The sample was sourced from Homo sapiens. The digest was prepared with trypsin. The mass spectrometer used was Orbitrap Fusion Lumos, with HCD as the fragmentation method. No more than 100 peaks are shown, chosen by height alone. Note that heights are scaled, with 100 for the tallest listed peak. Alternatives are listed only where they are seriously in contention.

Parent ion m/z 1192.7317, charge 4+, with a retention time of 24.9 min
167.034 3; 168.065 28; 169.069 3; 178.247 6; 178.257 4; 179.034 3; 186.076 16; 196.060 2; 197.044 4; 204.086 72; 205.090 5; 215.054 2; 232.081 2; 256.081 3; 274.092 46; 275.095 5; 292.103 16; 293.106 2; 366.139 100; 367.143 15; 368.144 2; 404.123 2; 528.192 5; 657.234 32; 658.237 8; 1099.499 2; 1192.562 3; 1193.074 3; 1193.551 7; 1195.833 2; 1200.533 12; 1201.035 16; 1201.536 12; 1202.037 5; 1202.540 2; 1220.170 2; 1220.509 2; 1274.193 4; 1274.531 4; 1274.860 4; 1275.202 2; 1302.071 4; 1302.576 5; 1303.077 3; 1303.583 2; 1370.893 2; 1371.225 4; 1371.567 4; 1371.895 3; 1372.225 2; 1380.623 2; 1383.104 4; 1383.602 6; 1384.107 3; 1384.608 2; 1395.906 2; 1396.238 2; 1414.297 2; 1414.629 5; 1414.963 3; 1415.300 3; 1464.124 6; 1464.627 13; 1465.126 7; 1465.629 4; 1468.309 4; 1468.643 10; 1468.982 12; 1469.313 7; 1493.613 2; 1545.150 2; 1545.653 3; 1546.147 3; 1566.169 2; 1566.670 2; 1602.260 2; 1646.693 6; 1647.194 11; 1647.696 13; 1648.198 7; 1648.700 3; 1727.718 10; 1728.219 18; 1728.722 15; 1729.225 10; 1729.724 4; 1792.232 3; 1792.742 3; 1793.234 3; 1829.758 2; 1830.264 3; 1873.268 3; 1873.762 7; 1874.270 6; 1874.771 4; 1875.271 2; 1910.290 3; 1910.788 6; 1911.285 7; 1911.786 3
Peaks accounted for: no assignments
Rank 1: no confident match
Observed mass: 4766.898 Da